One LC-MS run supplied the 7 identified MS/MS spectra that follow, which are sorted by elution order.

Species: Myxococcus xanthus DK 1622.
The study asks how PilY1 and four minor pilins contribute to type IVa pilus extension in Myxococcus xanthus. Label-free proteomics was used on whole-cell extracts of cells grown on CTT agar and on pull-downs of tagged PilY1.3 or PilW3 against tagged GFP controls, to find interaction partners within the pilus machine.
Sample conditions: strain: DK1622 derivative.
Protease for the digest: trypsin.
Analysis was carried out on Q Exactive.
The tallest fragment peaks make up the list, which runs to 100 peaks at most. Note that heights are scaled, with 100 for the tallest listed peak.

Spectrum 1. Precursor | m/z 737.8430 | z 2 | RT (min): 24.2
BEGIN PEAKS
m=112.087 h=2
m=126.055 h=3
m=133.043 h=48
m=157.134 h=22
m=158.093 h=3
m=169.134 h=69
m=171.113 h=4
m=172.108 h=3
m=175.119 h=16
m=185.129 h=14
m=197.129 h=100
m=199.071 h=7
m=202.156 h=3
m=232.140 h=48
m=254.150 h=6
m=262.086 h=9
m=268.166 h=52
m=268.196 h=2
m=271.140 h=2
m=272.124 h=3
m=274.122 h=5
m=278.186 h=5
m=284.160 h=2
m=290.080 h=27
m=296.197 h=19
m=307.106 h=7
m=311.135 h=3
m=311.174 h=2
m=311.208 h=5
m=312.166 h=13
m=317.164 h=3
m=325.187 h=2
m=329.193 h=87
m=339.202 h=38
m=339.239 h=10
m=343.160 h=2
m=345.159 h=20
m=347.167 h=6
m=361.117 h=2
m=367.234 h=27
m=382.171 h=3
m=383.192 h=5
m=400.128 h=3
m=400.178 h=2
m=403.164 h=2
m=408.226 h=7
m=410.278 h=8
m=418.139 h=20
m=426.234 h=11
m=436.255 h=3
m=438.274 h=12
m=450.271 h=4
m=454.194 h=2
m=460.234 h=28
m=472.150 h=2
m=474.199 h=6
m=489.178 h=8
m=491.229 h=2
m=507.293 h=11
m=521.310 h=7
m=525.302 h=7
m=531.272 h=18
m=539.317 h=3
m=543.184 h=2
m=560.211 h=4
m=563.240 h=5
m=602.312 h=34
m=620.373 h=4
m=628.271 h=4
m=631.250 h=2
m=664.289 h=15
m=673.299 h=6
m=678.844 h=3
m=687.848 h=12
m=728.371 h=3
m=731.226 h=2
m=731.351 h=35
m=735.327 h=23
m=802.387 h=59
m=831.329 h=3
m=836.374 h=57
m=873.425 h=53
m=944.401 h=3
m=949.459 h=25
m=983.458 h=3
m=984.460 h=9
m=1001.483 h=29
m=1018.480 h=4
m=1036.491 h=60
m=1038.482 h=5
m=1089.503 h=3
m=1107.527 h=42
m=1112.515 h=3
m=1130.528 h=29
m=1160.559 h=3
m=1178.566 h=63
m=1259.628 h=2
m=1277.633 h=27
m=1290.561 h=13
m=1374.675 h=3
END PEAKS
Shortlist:
* ALC[Carbamidomethyl]EQAAEAAMPGR 99%
Elemental formula: C59H99N19O21S2
Bond coverage: 12 of 13
Measured neutral mass: 1473.671 Da
Annotated peaks: 329.193 y3, 802.387 y8, 873.425 y9, 232.140 y2, 133.043 imm(C(cam)), 731.351 y7, 602.312 y6, 1001.483 y10, 1130.528 y11, 460.234 y4, 157.134 a2, 418.139 internal C[Carbamidomethyl]EQ, 345.159 b3, 531.272 y5, 175.119 y1, 185.129 b2, 1290.561 y12, 312.166 y3-NH3, 984.460 y10-NH3, 489.178 internal C[Carbamidomethyl]EQA, 474.199 b4, 673.299 b6, 274.122 internal AAM, 158.093 y1-NH3, 400.128 internal C[Carbamidomethyl]EQ-H2O, 272.124 internal AAE, 1112.515 y11-H2O, 317.164 a3, 343.160 internal AAEA, 403.164 internal LC[Carbamidomethyl]E, 271.140 internal QAA, 112.087 imm(R-NH3)
Probable co-eluting peptide: VPVAASITATSEDGR [z=2] - 197.129 b2, 296.197 b3, 347.167 y3, 367.234 b4, 438.274 b5, 525.302 b6, 563.240 y5, 664.289 y6, 735.327 y7, 836.374 y8, 949.459 y9, 1036.491 y10, 1107.527 y11, 1178.566 y12, 1277.633 y13

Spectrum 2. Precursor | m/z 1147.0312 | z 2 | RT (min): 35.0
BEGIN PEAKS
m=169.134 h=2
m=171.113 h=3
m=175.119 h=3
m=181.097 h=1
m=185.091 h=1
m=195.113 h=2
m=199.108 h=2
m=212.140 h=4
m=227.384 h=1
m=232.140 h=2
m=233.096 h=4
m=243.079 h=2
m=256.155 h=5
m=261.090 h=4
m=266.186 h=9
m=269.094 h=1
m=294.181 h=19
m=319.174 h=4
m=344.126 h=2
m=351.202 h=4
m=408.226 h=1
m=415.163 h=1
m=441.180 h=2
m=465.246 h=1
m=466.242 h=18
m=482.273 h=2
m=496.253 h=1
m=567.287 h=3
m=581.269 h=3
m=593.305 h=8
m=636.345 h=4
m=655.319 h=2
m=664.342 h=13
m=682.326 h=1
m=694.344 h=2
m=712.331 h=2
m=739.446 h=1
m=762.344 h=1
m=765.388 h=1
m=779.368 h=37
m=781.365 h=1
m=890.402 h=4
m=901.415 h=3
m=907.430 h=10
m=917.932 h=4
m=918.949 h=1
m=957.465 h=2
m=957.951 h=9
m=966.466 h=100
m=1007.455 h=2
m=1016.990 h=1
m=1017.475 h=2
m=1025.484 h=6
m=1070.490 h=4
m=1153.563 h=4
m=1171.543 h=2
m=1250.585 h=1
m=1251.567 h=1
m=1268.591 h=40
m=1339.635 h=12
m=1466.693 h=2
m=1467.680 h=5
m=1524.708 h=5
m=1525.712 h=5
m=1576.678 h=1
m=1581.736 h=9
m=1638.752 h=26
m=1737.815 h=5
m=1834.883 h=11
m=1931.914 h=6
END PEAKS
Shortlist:
* EMTPPVGGGQAPTYQPTDFSGR 99%
Elemental formula: C99H149N27O34S
Bond coverage: 20 of 21
Measured neutral mass: 2292.048 Da
Annotated peaks: 966.466 y19 2+, 1268.591 y11, 779.368 y7, 1638.752 y16, 294.181 internal PPV, 466.242 y4, 1339.635 y12, 1834.883 y18, 907.430 y8, 957.951 y19-NH3 2+, 1581.736 y15, 1931.914 y19, 1025.484 b11, 1467.680 y13, 1525.712 y14 13C, 1737.815 y17, 1524.708 y14, 890.402 y8-NH3, 1070.490 y9, 319.174 y3, 351.202 internal PPVG, 917.932 y18 2+, 261.090 b2, 233.096 a2, 175.119 y1, 581.269 y5, 171.113 internal TP-CO, 1007.455 b11-H2O, 712.331 b7, 232.140 y2, 655.319 b6, 243.079 b2-H2O, 957.465 y19-H2O 2+, 1171.543 y10, 344.126 b3-H2O, 441.180 b4-H2O, 199.108 internal TP, 195.113 internal PP, 1251.567 y11-NH3, 682.326 y6, 1016.990 y20 2+, 1250.585 y11-H2O, 496.253 internal PVGGGQ, 181.097 internal TP-H2O, 465.246 internal PPVGGG, 762.344 y7-NH3, 408.226 internal PPVGG

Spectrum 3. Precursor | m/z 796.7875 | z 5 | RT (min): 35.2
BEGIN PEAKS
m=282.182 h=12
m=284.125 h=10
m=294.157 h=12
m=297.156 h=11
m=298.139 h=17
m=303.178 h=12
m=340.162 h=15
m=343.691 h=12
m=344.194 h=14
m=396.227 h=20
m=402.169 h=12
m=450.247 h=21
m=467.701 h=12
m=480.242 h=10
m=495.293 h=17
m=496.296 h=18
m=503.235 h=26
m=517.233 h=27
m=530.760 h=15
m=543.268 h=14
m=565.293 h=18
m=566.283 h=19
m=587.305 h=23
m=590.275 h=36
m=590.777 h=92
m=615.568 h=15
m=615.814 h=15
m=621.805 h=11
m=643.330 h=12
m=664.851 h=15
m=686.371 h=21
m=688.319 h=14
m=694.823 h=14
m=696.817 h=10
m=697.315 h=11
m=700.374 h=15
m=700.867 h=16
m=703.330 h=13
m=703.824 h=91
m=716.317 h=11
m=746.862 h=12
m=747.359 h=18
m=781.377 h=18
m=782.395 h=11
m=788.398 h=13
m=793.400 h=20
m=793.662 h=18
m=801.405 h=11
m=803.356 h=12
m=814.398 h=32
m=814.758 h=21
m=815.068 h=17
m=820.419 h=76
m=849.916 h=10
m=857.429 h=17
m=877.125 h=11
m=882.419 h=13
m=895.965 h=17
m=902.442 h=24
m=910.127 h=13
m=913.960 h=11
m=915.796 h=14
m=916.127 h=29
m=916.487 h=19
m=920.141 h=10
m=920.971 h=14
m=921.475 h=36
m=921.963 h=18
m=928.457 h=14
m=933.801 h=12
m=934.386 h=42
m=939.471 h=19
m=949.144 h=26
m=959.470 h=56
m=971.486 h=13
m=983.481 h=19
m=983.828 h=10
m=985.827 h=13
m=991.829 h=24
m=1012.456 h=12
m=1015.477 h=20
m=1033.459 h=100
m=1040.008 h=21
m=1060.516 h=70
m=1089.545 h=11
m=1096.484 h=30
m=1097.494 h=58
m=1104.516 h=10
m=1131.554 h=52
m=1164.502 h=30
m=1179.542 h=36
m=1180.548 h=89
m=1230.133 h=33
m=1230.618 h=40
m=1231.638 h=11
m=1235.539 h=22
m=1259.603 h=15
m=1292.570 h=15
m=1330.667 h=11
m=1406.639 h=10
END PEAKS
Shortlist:
* MGYGGHISMVMAGTQPALVHDKAPEAAQATGTDVHFQR 99%
Elemental formula: C171H267N51O53S3
Bond coverage: 26 of 37
Measured neutral mass: 3978.901 Da
Annotated peaks: 1033.459 b10, 820.419 y23 3+, 1060.516 y9, 959.470 y8, 1131.554 y10, 934.386 b9, 1230.133 y23 2+, 814.398 y15 2+, 1164.502 b11, 916.127 y26 3+ 13C, 517.233 b10 2+, 902.442 y7, 587.305 y4, 1235.539 b12, 686.371 y5, 1040.008 y19 2+, 450.247 y3, 566.283 y10 2+, 939.471 y27 3+, 298.139 internal APE, 1259.603 y11, 530.760 y9 2+, 1292.570 b13, 915.796 y26 3+, 543.268 y15 3+, 971.486 y18 2+, 294.157 y4 2+, 343.691 y5 2+, 467.701 b9 2+, 303.178 y2, 803.356 b8, 282.182 internal PAL, 1089.545 y20 2+, 801.405 y6, 621.805 y11-NH3 2+, 913.960 y17 2+, 1330.667 y12, 297.156 internal QPA, 697.315 b14 2+, 716.317 b7, 849.916 y16 2+, 480.242 y8 2+

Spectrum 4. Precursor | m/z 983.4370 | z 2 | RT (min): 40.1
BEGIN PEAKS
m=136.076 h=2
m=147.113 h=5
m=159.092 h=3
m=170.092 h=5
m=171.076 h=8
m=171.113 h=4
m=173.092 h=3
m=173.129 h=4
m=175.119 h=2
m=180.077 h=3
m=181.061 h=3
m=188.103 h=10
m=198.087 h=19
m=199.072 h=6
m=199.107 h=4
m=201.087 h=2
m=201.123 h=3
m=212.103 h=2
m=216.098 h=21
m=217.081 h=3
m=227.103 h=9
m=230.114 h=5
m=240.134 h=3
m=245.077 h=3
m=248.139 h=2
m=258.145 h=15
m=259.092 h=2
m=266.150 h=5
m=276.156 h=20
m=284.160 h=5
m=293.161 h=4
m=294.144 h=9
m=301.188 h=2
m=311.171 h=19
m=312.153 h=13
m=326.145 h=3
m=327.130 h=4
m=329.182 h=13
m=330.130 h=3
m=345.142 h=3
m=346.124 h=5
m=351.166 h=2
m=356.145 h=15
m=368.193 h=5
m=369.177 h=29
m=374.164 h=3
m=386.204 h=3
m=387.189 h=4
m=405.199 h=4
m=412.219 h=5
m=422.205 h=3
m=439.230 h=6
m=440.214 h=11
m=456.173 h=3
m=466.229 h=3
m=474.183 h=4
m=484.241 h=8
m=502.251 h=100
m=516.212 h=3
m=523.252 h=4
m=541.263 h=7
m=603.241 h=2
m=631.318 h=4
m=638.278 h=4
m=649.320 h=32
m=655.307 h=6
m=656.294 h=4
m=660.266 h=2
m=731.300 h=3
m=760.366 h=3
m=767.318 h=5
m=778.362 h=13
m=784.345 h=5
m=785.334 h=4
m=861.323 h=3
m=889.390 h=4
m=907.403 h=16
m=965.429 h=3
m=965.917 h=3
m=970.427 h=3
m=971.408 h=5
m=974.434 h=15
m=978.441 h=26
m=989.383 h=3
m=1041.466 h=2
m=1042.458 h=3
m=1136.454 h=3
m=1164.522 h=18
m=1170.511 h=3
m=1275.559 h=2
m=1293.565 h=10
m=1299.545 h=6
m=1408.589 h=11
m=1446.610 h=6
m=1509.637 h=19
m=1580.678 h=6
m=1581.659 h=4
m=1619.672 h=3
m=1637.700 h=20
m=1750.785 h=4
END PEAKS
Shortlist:
* QSIGATDEWAEEFPEEK 99%
Elemental formula: C86H124N20O33
Bond coverage: 15 of 16
Measured neutral mass: 1964.859 Da
Annotated peaks: 502.251 y4, 649.320 y5, 369.177 b4-NH3, 978.441 y8, 216.098 b2, 1637.700 y14, 276.156 y2, 311.171 b3-H2O, 198.087 b2-H2O, 1509.637 y12, 1164.522 y9, 907.403 y7, 974.434 parent-H2O 2+, 356.145 internal PEE, 258.145 y2-H2O, 778.362 y6, 329.182 b3, 312.153 b3-NH3, 440.214 b5-NH3, 1408.589 y11, 1293.565 y10, 188.103 a2, 227.103 internal PE, 484.241 y4-H2O, 541.263 b6-NH3, 199.072 b2-NH3, 1580.678 y13, 1446.610 b13-H2O, 439.230 b5-H2O, 1299.545 b12-H2O, 655.307 b7-H2O, 147.113 y1, 971.408 b9-NH3, 368.193 b4-H2O, 784.345 b8-H2O, 230.114 internal GAT, 346.124 internal TDE, 405.199 y3, 1750.785 y15, 785.334 b8-NH3, 199.107 internal PE-CO, 656.294 b7-NH3, 638.278 y10-H2O 2+, 387.189 y3-H2O, 171.113 internal IG, 173.129 internal SI-CO, 889.390 y7-H2O, 345.142 internal GATD, 516.212 internal EWAE, 159.092 imm(W), 330.130 internal AEE, 1170.511 b11-H2O, 217.081 internal TD, 201.123 internal SI, 386.204 b4, 173.092 internal AT, 970.427 b9-H2O, 245.077 internal DE, 212.103 internal GAT-H2O, 301.188 a3, 1275.559 y10-H2O, 259.092 internal EE, 1041.466 b10-H2O, 201.087 internal AE

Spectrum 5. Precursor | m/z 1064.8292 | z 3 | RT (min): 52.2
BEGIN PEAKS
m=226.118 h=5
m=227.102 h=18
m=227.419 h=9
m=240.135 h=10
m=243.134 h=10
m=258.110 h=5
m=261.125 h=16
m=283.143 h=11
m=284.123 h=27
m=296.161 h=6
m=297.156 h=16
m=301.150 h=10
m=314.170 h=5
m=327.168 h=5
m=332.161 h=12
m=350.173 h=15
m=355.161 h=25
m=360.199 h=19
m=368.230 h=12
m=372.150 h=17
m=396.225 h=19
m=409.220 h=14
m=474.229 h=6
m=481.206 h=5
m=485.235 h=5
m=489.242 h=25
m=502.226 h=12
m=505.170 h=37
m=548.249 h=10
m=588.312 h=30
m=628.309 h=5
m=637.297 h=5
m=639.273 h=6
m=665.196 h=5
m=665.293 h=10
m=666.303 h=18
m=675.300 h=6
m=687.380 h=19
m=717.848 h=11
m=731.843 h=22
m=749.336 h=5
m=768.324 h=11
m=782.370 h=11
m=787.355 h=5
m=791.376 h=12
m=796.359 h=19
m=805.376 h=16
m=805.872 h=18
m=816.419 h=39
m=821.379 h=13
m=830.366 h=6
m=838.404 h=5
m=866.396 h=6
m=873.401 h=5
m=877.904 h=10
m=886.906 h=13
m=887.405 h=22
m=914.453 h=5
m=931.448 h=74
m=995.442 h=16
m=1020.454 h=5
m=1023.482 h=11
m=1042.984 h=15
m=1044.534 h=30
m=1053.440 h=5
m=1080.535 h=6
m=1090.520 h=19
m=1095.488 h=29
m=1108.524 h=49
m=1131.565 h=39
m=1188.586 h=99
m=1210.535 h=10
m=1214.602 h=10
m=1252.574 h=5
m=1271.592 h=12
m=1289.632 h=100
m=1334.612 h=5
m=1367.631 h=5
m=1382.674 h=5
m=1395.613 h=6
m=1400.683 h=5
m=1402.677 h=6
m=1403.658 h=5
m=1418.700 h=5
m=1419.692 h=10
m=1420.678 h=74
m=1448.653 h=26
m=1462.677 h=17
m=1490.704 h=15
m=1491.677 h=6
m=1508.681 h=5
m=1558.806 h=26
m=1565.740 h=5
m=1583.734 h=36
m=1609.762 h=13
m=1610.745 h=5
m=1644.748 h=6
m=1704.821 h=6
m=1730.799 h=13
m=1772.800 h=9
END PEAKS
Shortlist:
* EIAEGKHDDIPEGAFYMTGSIDEVVENAR 99%
Elemental formula: C137H210N36O50S
Bond coverage: 18 of 28
Measured neutral mass: 3191.466 Da
Annotated peaks: 1289.632 y12, 1188.586 y11, 931.448 y8, 1420.678 y13, 1108.524 b10, 816.419 y7, 1131.565 y10, 1583.734 y14, 588.312 y5, 1044.534 y9, 284.123 internal PEG, 355.161 internal PEGA, 489.242 y4, 731.843 b14 2+, 887.405 b16 2+ 13C, 687.380 y6, 360.199 y3, 1090.520 b10-H2O, 227.102 internal PE, 805.872 b15 2+ 13C, 1462.677 b14, 995.442 b9, 805.376 b15 2+, 1042.984 y19 2+, 1730.799 y15, 1609.762 b15, 886.906 b16 2+, 502.226 internal PEGAF, 665.293 internal PEGAFY, 877.904 b16-H2O 2+, 243.134 b2, 1772.800 b16, 1402.677 y13-H2O, 1080.535 a10, 296.161 b3-H2O, 1565.740 y14-H2O, 1403.658 y13-NH3, 1334.612 b12, 258.110 internal AEG, 314.170 b3, 481.206 internal HDDI

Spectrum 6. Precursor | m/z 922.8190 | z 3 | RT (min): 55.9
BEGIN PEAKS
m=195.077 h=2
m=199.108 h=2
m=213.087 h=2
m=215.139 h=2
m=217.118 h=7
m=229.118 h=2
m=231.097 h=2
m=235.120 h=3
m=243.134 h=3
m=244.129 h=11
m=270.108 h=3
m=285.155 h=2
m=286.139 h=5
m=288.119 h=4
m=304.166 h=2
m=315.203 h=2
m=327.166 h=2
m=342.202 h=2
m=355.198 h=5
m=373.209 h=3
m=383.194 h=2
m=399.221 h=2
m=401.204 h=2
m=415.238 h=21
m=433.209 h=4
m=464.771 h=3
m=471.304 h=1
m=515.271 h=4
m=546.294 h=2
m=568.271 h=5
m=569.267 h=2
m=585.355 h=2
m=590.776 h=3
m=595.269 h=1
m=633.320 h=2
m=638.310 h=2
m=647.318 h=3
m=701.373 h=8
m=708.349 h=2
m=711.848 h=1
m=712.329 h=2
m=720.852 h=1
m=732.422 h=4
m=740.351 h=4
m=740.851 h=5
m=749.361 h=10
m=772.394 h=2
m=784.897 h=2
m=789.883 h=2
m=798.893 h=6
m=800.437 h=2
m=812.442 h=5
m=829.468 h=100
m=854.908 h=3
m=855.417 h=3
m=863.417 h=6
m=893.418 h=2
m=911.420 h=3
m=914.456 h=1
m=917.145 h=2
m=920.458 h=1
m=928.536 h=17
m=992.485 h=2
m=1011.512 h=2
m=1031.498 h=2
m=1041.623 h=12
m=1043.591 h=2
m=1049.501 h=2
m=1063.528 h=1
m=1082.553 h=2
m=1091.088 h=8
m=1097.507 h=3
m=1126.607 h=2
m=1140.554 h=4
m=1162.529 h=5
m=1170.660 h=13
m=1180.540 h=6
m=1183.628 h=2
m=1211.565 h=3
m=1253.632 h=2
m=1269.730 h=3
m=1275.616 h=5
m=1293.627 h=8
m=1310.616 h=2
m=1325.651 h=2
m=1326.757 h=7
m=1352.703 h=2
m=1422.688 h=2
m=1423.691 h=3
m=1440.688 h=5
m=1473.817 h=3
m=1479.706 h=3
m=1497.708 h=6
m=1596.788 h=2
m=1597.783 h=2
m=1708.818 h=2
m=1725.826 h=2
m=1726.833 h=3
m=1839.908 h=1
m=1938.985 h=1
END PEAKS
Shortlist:
* ETGINAPHTAGMLFGVELVPFNRPAK 99%
Elemental formula: C125H196N34O35S
Bond coverage: 18 of 25
Measured neutral mass: 2765.435 Da
Annotated peaks: 829.468 y7, 415.238 y7 2+, 928.536 y8, 1170.660 y10, 1041.623 y9, 749.361 b15 2+, 1293.627 b13, 1091.088 y20 2+, 1326.757 y12, 1497.708 b15, 798.893 b16 2+, 1180.540 b12, 863.417 b17 2+, 812.442 y7-NH3, 740.851 b15-NH3 2+, 568.271 b6-H2O, 1162.529 b12-H2O, 1275.616 b13-H2O, 286.139 internal GVE, 1440.688 b14, 288.119 b3, 433.209 internal FGVE, 515.271 internal PFNR, 732.422 y6, 740.351 b15-H2O 2+, 1473.817 y13, 855.417 b17-NH3 2+ 13C, 464.771 y8 2+, 373.209 a4, 647.318 b13 2+, 1479.706 b15-H2O, 243.134 internal EL, 1269.730 y11, 270.108 b3-H2O, 1423.691 b14-H2O 13C, 1726.833 b17 13C, 854.908 b17-NH3 2+, 590.776 b12 2+, 235.120 internal PH, 399.221 internal GVEL, 229.118 internal VE, 1725.826 b17, 285.155 internal GIN, 1183.628 y22 2+, 383.194 b4-H2O, 1597.783 b16 13C, 789.883 b16-H2O 2+, 315.203 y3, 213.087 b2-H2O, 1082.553 b21-H2O 2+, 1596.788 b16, 304.166 internal FGV, 1422.688 b14-H2O, 215.139 internal EL-CO, 992.485 b10, 1049.501 b11, 401.204 b4, 638.310 b13-H2O 2+, 1031.498 b11-H2O, 342.202 internal VEL, 1708.818 b17-NH3, 231.097 b2, 917.145 parent-NH3 3+, 1126.607 y21 2+, 471.304 y4, 711.848 b14-H2O 2+, 720.852 b14 2+, 595.269 internal PHTAGM

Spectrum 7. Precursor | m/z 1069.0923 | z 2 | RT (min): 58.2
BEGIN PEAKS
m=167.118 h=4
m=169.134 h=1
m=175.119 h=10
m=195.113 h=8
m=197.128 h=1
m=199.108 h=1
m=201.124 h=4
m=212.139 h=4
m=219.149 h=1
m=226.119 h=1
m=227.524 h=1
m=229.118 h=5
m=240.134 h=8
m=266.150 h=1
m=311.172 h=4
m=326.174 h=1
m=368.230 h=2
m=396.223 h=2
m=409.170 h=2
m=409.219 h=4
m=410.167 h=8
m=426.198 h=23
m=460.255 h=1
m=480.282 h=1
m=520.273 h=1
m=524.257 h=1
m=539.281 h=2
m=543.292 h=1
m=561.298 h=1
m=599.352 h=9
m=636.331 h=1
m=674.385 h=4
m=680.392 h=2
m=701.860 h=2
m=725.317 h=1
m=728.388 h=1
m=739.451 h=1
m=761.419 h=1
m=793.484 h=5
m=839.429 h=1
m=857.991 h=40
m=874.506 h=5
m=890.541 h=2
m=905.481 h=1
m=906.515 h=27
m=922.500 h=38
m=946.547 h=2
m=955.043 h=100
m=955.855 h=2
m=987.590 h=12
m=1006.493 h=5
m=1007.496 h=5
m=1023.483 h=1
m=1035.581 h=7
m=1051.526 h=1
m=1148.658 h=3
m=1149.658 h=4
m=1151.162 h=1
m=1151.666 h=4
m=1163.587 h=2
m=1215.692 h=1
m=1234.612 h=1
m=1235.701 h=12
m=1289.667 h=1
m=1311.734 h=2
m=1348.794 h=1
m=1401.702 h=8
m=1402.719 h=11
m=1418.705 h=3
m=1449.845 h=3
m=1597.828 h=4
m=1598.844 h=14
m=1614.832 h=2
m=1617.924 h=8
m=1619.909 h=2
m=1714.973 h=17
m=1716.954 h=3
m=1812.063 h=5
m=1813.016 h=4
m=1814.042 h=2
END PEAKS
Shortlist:
* EVPPPPATISIIPPEPVLDR 90%
Elemental formula: C99H161N23O29
Bond coverage: 13 of 19
Measured neutral mass: 2136.170 Da
Annotated peaks: 955.043 y18 2+, 857.991 y16 2+, 922.500 y8, 906.515 y17 2+, 1714.973 y16, 1235.701 y11, 175.119 y1, 599.352 y5, 1617.924 y15, 195.113 internal PP, 1035.581 y9, 229.118 b2, 1149.658 y10 13C, 167.118 internal PP-CO, 201.124 a2, 1716.954 b17-H2O, 1148.658 y10, 1449.845 y13, 460.255 internal PPPPA, 169.134 internal VP-CO, 1348.794 y12, 326.174 b3, 905.481 y8-NH3, 197.128 internal VP, 520.273 b5, 1215.692 b12, 480.282 internal PPATI, 266.150 internal PPA, 728.388 y6